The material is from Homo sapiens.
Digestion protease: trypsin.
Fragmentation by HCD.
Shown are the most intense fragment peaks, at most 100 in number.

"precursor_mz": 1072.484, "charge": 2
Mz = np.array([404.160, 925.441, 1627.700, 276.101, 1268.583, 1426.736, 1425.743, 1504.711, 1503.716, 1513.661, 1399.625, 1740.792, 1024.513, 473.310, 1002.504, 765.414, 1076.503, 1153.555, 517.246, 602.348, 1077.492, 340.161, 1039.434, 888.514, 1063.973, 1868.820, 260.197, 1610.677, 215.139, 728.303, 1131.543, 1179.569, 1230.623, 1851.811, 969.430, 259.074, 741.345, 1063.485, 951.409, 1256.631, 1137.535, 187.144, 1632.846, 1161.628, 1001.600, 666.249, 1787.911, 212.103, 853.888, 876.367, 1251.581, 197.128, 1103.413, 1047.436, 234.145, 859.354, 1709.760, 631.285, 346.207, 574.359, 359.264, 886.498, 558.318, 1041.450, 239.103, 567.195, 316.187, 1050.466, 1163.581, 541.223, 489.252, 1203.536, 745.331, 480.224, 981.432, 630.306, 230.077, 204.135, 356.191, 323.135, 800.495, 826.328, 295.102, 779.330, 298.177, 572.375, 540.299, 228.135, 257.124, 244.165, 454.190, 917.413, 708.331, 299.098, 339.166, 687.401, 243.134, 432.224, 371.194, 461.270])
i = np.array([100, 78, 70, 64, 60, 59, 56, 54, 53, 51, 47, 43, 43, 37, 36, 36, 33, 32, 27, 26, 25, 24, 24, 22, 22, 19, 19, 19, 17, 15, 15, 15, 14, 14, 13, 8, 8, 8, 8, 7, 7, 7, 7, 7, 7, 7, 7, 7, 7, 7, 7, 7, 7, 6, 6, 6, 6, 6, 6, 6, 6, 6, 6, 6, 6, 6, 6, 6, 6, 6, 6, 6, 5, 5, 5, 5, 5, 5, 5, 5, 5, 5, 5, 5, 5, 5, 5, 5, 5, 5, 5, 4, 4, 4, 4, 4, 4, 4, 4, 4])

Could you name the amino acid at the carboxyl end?
K = lysine.

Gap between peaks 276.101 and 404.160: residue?
That is a gap of 128.059, so it matches glutamine (Q) (residue mass 128.059).

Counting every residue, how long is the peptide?
Length: 17 residues.

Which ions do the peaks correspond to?
260.20 y2, 359.26 y3, 473.31 y4, 602.35 y5, 765.41 y6, 925.44 y7, 1024.51 y8, 1153.56 y9, 1268.58 y10, 1399.63 y11, 1513.66 y12, 1627.70 y13, 1740.79 y14, 276.10 b2, 404.16 b3, 517.25 b4, 631.29 b5, 745.33 b6, 876.37 b7, 1610.68 y13-NH3, 1851.81 y15-NH3, 212.10 b2-CH4SO, 259.07 b2-NH3, 340.16 b3-CH4SO, 728.30 b6-NH3, 859.35 b7-NH3, 1103.41 b9-NH3, 489.25 a4, 1063.97 parent-NH3^2+, 228.14 int(LN), 257.12 int(QQ), 356.19 int(QLN)

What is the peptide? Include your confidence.
M[+15.9949]QQLNNMDEVC[+57.0215]YENVLK, probability 0.99

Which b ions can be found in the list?
b2, b3, b4, b5, b6 and b7.

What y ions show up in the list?
y2, y3, y4, y5, y6, y7, y8, y9, y10, y11, y12, y13 and y14.

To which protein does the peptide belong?
Activating signal cointegrator 1 complex subunit 3 (ASCC3, Q8N3C0), residues 694 to 710.